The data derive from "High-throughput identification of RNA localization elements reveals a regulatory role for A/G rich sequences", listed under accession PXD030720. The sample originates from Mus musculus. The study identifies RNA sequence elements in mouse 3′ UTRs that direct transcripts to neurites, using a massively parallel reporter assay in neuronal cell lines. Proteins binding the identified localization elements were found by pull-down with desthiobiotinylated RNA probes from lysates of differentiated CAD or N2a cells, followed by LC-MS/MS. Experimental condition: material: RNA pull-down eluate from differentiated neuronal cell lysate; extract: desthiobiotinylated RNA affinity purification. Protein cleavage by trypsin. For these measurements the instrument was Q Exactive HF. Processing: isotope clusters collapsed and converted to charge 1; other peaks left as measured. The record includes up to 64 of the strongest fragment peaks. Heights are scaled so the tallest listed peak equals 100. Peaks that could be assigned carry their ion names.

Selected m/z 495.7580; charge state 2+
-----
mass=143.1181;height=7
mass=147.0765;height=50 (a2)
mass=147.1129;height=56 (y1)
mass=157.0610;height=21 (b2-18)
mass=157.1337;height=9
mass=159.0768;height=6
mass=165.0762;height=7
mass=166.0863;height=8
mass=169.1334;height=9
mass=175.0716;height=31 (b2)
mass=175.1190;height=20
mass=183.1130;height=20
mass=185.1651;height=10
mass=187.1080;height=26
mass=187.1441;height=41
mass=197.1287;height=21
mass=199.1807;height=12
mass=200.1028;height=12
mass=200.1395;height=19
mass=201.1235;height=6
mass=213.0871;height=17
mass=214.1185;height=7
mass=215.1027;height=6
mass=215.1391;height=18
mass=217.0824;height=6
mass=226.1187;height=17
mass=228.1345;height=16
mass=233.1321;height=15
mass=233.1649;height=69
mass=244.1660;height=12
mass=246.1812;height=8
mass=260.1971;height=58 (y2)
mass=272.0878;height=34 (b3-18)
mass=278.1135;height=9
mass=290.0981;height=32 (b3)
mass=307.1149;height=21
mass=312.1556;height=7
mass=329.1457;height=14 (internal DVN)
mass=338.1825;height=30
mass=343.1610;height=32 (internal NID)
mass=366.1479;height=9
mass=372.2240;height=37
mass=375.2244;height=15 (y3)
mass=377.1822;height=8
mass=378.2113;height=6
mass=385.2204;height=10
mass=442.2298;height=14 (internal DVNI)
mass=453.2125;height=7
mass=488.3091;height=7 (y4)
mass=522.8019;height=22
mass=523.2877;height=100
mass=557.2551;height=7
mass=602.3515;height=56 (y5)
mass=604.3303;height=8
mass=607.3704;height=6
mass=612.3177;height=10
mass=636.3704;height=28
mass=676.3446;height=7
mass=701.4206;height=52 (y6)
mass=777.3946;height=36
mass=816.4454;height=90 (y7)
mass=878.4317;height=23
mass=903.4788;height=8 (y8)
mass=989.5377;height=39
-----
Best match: SSDVNIDIK (prob. 99%)
Modifications: none; Theoretical neutral mass: 989.5029 Da; Precursor mass error: -1.5 ppm; Bond coverage: 8 of 8; Source protein: Terminal uridylyltransferase 4 (Tut4, B2RX14); Protein positions: 430-438; Protein's organism: Mus musculus; Residues whose order the peaks leave open: none